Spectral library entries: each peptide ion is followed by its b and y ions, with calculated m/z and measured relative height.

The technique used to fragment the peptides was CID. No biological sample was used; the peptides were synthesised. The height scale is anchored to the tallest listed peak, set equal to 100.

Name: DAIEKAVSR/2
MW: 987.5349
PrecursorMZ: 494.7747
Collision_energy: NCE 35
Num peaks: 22
175.1190 6 y1
187.0713 15 b2
262.1510 14 y2
279.1501 1 b5^2
280.6794 7 y5^2
300.1554 21 b3
314.6687 4 b6^2
345.2007 9 y6^2
361.2194 24 y3
401.7427 75 y7^2
407.7189 1 b8^2
429.1980 12 b4
432.2565 86 y4
437.2613 100 y8^2
557.2930 2 b5
560.3515 83 y5
628.3301 10 b6
689.3940 93 y6
727.3985 5 b7
802.4781 10 y7
814.4305 2 b8
873.5153 1 y8

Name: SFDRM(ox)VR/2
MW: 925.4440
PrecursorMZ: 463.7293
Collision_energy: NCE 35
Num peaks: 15
175.1190 24 y1
235.1077 6 b2
274.1874 6 y2
289.1656 100 y4^2
327.1392 2 b5^2
346.6790 8 y5^2
350.1347 6 b3
420.2133 11 y6^2
421.2228 13 y3
506.2358 7 b4
577.3239 1 y4
653.2712 9 b5
692.3508 2 y5
752.3396 33 b6
839.4193 1 y6

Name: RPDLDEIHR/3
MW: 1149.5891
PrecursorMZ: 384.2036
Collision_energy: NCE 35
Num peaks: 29
127.5842 1 b2^2
156.5926 16 y2^2
175.1190 22 y1
185.0977 1 b3^2
213.1346 35 y3^2
241.6397 1 b4^2
254.1611 16 b2
277.6559 20 y4^2
299.1532 7 b5^2
312.1779 100 y2
335.1694 17 y5^2
363.6745 9 b6^2
369.1881 43 b3
391.7114 19 y6^2
420.2165 3 b7^2
425.2619 52 y3
449.2249 13 y7^2
482.2722 28 b4
488.7460 15 b8^2
497.7513 16 y8^2
554.3045 26 y4
597.2991 60 b5
669.3315 11 y5
726.3417 59 b6
782.4155 1 y6
839.4258 9 b7
897.4424 1 y7
976.4847 1 b8
994.4952 1 y8

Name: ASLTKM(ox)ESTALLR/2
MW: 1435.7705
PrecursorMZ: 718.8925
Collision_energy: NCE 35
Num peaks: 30
272.1605 1 b3
288.2030 7 y2
373.2082 20 b4
389.1942 1 b7^2
395.2269 2 y7^2
401.2871 9 y3
432.7102 2 b8^2
468.7446 2 y8^2
472.3242 13 y4
483.2340 10 b9^2
501.3031 22 b5
532.7921 34 y9^2
573.3719 15 y5
575.2946 4 b11^2
583.3159 55 y10^2
639.8579 35 y11^2
648.3385 11 b6
660.4039 60 y6
683.3740 23 y12^2
777.3811 13 b7
789.4465 49 y7
864.4131 3 b8
936.4819 100 y8
965.4608 3 b9
1036.4979 3 b10
1064.5769 24 y9
1149.5820 4 b11
1165.6245 14 y10
1262.6660 8 b12
1278.7086 2 y11

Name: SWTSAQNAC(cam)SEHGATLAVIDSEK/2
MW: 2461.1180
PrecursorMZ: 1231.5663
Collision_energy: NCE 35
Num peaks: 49
363.1874 16 y3
375.1663 1 b3
462.1983 2 b4
478.2144 24 y4
533.2354 2 b5
552.3008 1 y11^2
591.2985 44 y5
620.8303 1 y12^2
661.2940 2 b6
680.2728 1 b12^2
685.3515 1 y13^2
690.3668 35 y6
744.3021 2 b14^2
761.4039 50 y7
775.3369 4 b7
794.8259 1 b15^2
844.4014 2 y16^2
846.3741 12 b8
851.3679 1 b16^2
874.4880 27 y8
901.4229 11 y17^2
965.4521 11 y18^2
975.5357 46 y9
992.9627 6 b19^2
1000.9708 25 y19^2
1006.4047 5 b9
1044.4867 25 y20^2
1046.5729 21 y10
1050.4762 9 b20^2
1093.4368 3 b10
1093.9922 3 b21^2
1103.5942 100 y11
1158.5135 5 b22^2
1188.0503 14 y22^2
1240.6532 42 y12
1359.5382 52 b12
1369.6958 13 y13
1416.5597 18 b13
1456.7278 53 y14
1487.5968 44 b14
1588.6445 18 b15
1616.7584 46 y15
1687.7955 41 y16
1701.7285 40 b16
1772.7656 48 b17
1801.8385 37 y17
1871.8341 66 b18
1929.8971 6 y18
1984.9181 43 b19

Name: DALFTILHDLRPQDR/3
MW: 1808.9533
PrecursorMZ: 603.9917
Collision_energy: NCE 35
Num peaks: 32
175.1190 2 y1
187.0713 4 b2
258.1323 1 y4^2
290.1459 1 y2
300.1554 15 b3
336.1828 1 y5^2
392.7249 90 y6^2
447.2238 3 b4
450.2383 6 y7^2
456.2529 1 b8^2
513.7664 1 b9^2
515.2573 5 y4
518.7678 19 y8^2
548.2715 3 b5
570.3084 1 b10^2
575.3098 28 y9^2
631.8518 23 y10^2
648.3589 3 b11^2
661.3555 1 b6
671.3583 1 y5
682.3757 79 y11^2
696.8853 1 b12^2
755.9099 100 y12^2
774.4396 2 b7
784.4424 6 y6
812.4519 20 y13^2
818.4281 12 b14^2
847.9705 1 y14^2
899.4694 1 y7
911.4985 2 b8
1026.5255 24 b9
1139.6095 1 b10

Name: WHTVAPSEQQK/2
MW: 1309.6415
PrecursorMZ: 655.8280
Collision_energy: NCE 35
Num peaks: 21
310.1559 5 y5^2
324.1455 100 b2
390.1954 10 b7^2
403.2299 7 y3
425.1932 38 b3
443.7351 2 y8^2
454.7167 6 b8^2
494.2589 7 y9^2
518.7460 5 b9^2
524.2616 16 b4
532.2725 4 y4
595.2987 84 b5
619.3046 20 y5
716.3574 52 y6
779.3835 8 b7
787.3945 50 y7
886.4629 75 y8
987.5106 74 y9
1036.4846 5 b9
1124.5695 3 y10
1164.5432 7 b10

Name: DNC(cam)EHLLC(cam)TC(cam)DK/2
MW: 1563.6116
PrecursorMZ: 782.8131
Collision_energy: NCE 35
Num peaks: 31
230.0771 1 b2
262.1397 4 y2
385.1503 1 b6^2
390.1078 4 b3
398.6700 1 y6^2
422.1704 10 y3
441.6924 1 b7^2
455.2121 1 y7^2
519.1504 3 b4
521.7077 1 b8^2
523.2181 24 y4
523.7415 24 y8^2
572.2315 1 b9^2
588.2628 2 y9^2
652.2468 1 b10^2
656.2093 23 b5
668.2781 25 y10^2
683.2487 51 y5
709.7603 1 b11^2
725.2996 100 y11^2
769.2933 33 b6
796.3328 46 y6
882.3774 42 b7
909.4169 42 y7
1042.4081 15 b8
1046.4757 42 y8
1143.4558 5 b9
1175.5183 16 y9
1303.4865 5 b10
1335.5490 3 y10
1418.5133 16 b11

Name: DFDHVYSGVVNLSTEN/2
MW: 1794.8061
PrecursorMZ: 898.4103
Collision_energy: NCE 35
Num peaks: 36
262.1034 1 y2
263.1026 1 b2
363.1510 8 y3
378.1296 1 b3
450.1831 26 y4
515.1885 3 b4
560.2589 1 b10^2
563.2672 13 y5
614.2569 9 b5
617.2804 4 b11^2
673.8224 20 b12^2
677.3101 44 y6
709.8492 2 y13^2
717.3384 6 b13^2
767.3626 3 y14^2
767.8622 3 b14^2
776.3785 53 y7
777.3203 47 b6
832.3835 42 b15^2
840.8969 2 y15^2
864.3522 13 b7
875.4469 4 y8
921.3737 5 b8
932.4683 8 y9
1019.5004 25 y10
1020.4421 100 b9
1119.5105 98 b10
1182.5637 6 y11
1233.5535 31 b11
1281.6321 1 y12
1346.6376 92 b12
1418.6910 1 y13
1433.6696 22 b13
1533.7180 1 y14
1534.7173 9 b14
1663.7599 1 b15

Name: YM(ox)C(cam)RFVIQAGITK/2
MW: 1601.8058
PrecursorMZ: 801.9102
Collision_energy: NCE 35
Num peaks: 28
248.1605 33 y2
311.1060 4 b2
361.2445 28 y3
415.2607 12 y8^2
418.2660 61 y4
437.1909 12 b6^2
471.1367 25 b3
489.3031 73 y5
557.7623 30 b8^2
593.2808 27 b9^2
617.3617 58 y6
621.7916 54 b10^2
720.3785 50 y12^2
728.8574 82 b12^2
730.4457 82 y7
774.3062 97 b5
829.5142 35 y8
873.3746 68 b6
976.5826 56 y9
986.4587 79 b7
1114.5172 76 b8
1132.6837 7 y10
1185.5543 44 b9
1242.5758 41 b10
1292.7144 56 y11
1355.6599 100 b11
1439.7498 19 y12
1456.7075 51 b12

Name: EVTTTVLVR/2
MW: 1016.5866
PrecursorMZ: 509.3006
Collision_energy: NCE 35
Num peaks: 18
175.1190 14 y1
229.1183 8 b2
274.1874 36 y2
294.1974 5 y5^2
330.1660 2 b3
344.7213 4 y6^2
387.2714 100 y3
395.2451 26 y7^2
431.2137 3 b4
486.3398 46 y4
532.2613 4 b5
587.3875 31 y5
631.3297 3 b6
688.4352 14 y6
744.4138 4 b7
789.4828 29 y7
843.4822 3 b8
888.5513 1 y8

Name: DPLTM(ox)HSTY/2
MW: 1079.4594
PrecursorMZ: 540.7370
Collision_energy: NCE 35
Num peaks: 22
182.0812 37 y1
213.0870 12 b2
254.1135 1 y4^2
283.1288 15 y2
326.1711 44 b3
356.1602 3 b6^2
370.1609 4 y3
378.1551 1 y6^2
399.6762 6 b7^2
427.2187 41 b4
434.6971 28 y7^2
450.2000 73 b8^2
483.2235 45 y8^2
507.2198 14 y4
574.2542 9 b5
654.2552 40 y5
711.3130 19 b6
755.3029 100 y6
798.3451 24 b7
868.3869 27 y7
899.3928 92 b8
965.4397 1 y8

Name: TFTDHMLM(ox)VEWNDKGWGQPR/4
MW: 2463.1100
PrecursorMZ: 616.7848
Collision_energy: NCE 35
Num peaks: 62
175.1190 1 y1
229.1295 5 y4^2
249.1234 34 b2
272.1717 10 y2
276.8207 6 y7^3
315.1630 5 y8^3
322.1692 4 y5^2
350.1711 6 b3
353.1773 3 y9^3
367.1523 2 b6^2
400.2303 7 y3
414.7274 12 y7^2
415.2037 26 y10^3
423.6944 8 b7^2
457.2518 29 y4
458.2180 15 y11^3
465.1980 10 b4
472.2408 11 y8^2
491.2408 19 y12^3
497.2121 38 b8^2
529.2623 46 y9^2
540.2526 32 y13^3
546.7463 37 b9^2
588.9288 27 b14^3
602.2569 71 b5
607.9360 42 b15^3
611.2676 4 b10^2
621.6274 1 y15^3
622.3020 32 y10^2
643.3311 12 y5
667.3137 21 y16^3
669.9625 12 b16^3
686.8233 42 y11^2
700.3525 31 y6
704.3073 9 b11^2
705.6560 29 y17^3
733.2974 40 b6
736.3575 100 y12^2
761.3287 12 b12^2
788.3614 42 y19^3
809.8752 42 y13^2
818.8422 13 b13^2
828.4475 12 y7
846.3815 14 b7
866.4172 4 y14^2
882.8896 7 b14^2
911.4004 5 b15^2
931.9374 6 y15^2
943.4744 6 y8
993.4169 12 b8
1000.4669 2 y16^2
1004.4400 2 b16^2
1057.5173 2 y9
1057.9803 2 y17^2
1092.4852 5 b9
1096.9801 2 b18^2
1108.5043 1 y18^2
1145.5065 1 b19^2
1182.0385 1 y19^2
1221.5278 3 b10
1243.5967 1 y10
1372.6393 1 y11

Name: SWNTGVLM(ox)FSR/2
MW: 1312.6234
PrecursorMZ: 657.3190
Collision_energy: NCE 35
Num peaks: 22
262.1510 8 y2
274.1186 31 b2
335.1731 1 y5^2
388.1616 8 b3
409.2194 32 y3
413.2180 4 y7^2
463.7419 2 y8^2
489.2092 22 b4
520.7633 22 y9^2
546.2307 8 b5
556.2548 42 y4
645.2991 55 b6
669.3389 100 y5
758.3832 30 b7
768.4073 30 y6
825.4287 59 y7
905.4186 15 b8
926.4764 45 y8
1040.5193 68 y9
1052.4869 10 b9
1139.5190 5 b10
1226.5986 1 y10